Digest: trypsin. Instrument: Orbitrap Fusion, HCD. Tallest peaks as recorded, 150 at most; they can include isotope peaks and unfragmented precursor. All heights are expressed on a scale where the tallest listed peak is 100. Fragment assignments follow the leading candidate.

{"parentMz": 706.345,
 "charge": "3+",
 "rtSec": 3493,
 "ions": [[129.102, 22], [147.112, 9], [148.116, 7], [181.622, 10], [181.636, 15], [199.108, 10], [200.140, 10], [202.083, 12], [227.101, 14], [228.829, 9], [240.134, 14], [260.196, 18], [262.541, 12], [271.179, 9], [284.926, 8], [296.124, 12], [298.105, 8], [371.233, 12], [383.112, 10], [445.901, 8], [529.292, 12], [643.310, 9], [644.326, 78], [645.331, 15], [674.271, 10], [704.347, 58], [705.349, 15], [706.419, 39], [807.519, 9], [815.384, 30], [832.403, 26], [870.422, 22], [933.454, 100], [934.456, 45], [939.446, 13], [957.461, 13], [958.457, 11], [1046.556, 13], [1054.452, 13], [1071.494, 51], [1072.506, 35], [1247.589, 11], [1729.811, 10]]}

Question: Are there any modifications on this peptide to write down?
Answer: No, none.

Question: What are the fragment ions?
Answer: 147.112: y1, 260.196: y2, 704.347: y6, 832.403: y7, 933.454: y8, 1046.556: y9, 1247.589: y11, 371.233: b3, 529.292: b5, 644.326: b6, 870.422: b8, 957.461: b9, 1071.494: b10, 643.310: b12^2+, 129.102: y1-18, 815.384: y7-17, 1729.811: y16-17, 240.134: b2-18, 939.446: b9-18, 1054.452: b10-17, 199.108: int. PE-28, 202.083: int. SN, 227.101: int. PE, 645.331: b6 13C, 705.349: y6 13C, 934.456: y8 13C, 958.457: b9 13C, 1072.506: b10 13C

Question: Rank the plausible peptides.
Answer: KEISADPESNITQGEEEIK
Posterior probability: 99%
Competing matches: none in contention

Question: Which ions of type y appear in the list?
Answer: y1, y2, y6, y7, y8, y9 and y11.

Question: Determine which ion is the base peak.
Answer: The m/z 933.454 peak is y8, meaning the last 8 residues (TQGEEEIK), charge 1+.

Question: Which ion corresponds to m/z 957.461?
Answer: For m/z 957.461, the assignment is b9: the first 9 residues (KEISADPES), charge 1+.